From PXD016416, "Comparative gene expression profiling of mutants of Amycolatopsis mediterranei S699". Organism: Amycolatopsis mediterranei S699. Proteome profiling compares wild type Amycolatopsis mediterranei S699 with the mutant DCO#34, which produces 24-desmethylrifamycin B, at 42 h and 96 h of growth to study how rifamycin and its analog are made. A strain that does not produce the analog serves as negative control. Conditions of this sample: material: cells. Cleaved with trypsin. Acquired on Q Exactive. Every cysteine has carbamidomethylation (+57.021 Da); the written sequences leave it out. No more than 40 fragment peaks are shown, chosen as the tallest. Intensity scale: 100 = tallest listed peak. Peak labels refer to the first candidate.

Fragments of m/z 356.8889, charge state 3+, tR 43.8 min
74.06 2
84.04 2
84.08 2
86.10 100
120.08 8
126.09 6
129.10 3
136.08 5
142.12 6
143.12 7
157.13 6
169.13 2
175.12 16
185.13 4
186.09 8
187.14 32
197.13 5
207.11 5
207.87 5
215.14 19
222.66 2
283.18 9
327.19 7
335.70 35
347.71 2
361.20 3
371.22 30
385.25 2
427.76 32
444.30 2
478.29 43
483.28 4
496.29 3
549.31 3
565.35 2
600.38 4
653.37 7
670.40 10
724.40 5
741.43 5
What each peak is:
- 175.12: y1 +R
- 444.30: y3 +LR
- 222.66: y3 2+
- 670.40: y5 +PE
- 335.70: y5 2+
- 741.43: y6 +A
- 371.22: y6 2+
- 427.76: y7 2+ +I
- 478.29: y8 2+ +T
- 215.14: b2 +IT
- 653.37: y5-NH3
- 327.19: y5-NH3 2+
- 724.40: y6-NH3
- 197.13: b2-H2O
- 187.14: a2
- 157.13: int IA-CO
- 185.13: int IA
- 496.29: int PELR
- 74.06: T immonium
- 84.04: E-H2O immonium
- 86.10: L/I immonium
Matches: {"ITIAPELRR": "very high"}
PTMs: none | Mass error: -0.2 ppm | Bonds covered: 6 of 8 | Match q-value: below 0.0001 | Precursor neutral mass: 1067.645 Da